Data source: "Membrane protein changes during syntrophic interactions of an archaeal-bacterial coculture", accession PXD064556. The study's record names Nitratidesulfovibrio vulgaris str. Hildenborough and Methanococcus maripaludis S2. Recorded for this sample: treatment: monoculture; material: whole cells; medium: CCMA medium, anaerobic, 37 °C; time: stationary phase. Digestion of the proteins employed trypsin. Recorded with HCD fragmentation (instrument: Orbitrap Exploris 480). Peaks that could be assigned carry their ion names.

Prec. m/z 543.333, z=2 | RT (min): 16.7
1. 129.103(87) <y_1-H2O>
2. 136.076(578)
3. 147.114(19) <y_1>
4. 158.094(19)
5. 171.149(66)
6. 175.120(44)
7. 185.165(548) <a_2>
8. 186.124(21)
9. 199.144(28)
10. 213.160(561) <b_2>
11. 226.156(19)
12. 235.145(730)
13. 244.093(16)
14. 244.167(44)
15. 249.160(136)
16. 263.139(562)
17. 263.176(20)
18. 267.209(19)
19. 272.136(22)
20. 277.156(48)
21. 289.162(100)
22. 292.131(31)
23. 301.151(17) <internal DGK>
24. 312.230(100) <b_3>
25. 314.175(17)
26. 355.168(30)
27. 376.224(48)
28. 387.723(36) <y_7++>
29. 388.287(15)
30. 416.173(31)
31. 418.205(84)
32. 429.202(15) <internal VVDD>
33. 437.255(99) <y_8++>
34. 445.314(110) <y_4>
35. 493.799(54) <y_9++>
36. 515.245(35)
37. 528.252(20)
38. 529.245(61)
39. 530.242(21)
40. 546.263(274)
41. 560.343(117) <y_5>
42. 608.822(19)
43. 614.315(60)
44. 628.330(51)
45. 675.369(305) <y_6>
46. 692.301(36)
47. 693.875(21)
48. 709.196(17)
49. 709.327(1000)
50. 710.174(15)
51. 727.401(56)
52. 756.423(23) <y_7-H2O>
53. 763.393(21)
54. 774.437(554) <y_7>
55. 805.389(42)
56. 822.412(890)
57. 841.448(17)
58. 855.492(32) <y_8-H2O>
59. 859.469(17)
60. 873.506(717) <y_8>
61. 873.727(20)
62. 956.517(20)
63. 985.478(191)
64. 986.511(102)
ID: VLVVDDGKLK
Estimated confidence: confident, 99%
Lower-ranked matches: nothing close
Molecular formula: C49H88N12O15; Theoretical neutral mass: 1084.6492 Da; Share of listed intensity explained: 37%; Bonds covered: 7 of 9; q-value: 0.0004; Species: Methanococcus maripaludis; Neutral mass: 1084.651 Da; Residues the ladder does not order: G7-L9
Likely interfering peptide: VYIYQENR, charge 2, m/z 542.78; its peaks: 175.12 is y_1, 263.14 is b_2, 289.16 is y_2, 376.22 is b_3, 418.21 is y_3, 546.26 is y_4, 709.33 is y_5, 822.41 is y_6, 985.48 is y_7